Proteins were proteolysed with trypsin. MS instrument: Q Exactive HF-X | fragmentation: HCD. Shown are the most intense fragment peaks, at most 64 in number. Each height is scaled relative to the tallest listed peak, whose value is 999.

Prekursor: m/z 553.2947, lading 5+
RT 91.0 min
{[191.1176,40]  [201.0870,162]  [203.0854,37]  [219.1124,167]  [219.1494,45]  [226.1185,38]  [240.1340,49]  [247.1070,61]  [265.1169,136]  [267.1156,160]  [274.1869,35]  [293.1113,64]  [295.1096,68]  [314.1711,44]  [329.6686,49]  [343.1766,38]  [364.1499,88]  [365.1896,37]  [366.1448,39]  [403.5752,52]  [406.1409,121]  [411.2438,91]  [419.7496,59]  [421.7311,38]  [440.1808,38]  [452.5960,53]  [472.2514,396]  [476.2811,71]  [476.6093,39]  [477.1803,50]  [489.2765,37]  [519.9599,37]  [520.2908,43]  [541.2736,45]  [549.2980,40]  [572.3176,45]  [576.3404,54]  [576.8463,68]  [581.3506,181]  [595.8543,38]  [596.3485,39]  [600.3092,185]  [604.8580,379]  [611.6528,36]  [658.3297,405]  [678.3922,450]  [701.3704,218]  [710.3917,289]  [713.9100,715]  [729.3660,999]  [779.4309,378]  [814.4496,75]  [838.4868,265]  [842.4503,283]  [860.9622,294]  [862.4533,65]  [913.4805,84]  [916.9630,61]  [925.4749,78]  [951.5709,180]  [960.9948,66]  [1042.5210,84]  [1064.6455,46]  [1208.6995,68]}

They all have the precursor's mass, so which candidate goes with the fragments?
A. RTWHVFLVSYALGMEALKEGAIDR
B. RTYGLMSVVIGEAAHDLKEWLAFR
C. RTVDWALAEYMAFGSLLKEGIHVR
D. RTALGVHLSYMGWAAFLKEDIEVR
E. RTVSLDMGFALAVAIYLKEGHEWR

Choice C (RTVDWALAEYMAFGSLLKEGIHVR).

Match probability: 0.99
Marked peaks:
m/z 191.1176: int(AF-28)
m/z 201.0870: int(AE)
m/z 203.0854: int(MA)
m/z 219.1124: int(AF)
m/z 265.1169: int(EY-28)
m/z 267.1156: int(YM-28)
m/z 274.1869: y2
m/z 293.1113: int(EY)
m/z 295.1096: int(YM)
m/z 314.1711: int(LAE)
m/z 329.6686: b5^2+
m/z 364.1499: int(AEY)
m/z 365.1896: b6^2+
m/z 366.1448: int(YMA)
m/z 403.5752: y11^3+
m/z 411.2438: y3
m/z 419.7496: y7^2+
m/z 421.7311: b7^2+
m/z 452.5960: y12^3+
m/z 472.2514: b4
m/z 519.9599: y14^3+
m/z 520.2908: y14^3+ M+1
m/z 576.3404: y10^2+
m/z 576.8463: y10^2+ M+1
m/z 581.3506: y5
m/z 595.8543: y11-18^2+
m/z 596.3485: y11-17^2+
m/z 604.8580: y11^2+
m/z 658.3297: b5
m/z 678.3922: y12^2+
m/z 701.3704: a6
m/z 710.3917: y6
m/z 713.9100: y13^2+
m/z 729.3660: b6
m/z 779.4309: y14^2+
m/z 814.4496: a7
m/z 838.4868: y7
m/z 842.4503: b7
m/z 860.9622: y15^2+
m/z 913.4805: b8
m/z 916.9630: y16-17^2+
m/z 925.4749: y16^2+
m/z 951.5709: y8
m/z 960.9948: y17^2+
m/z 1042.5210: b9
m/z 1064.6455: y9
m/z 1208.6995: y11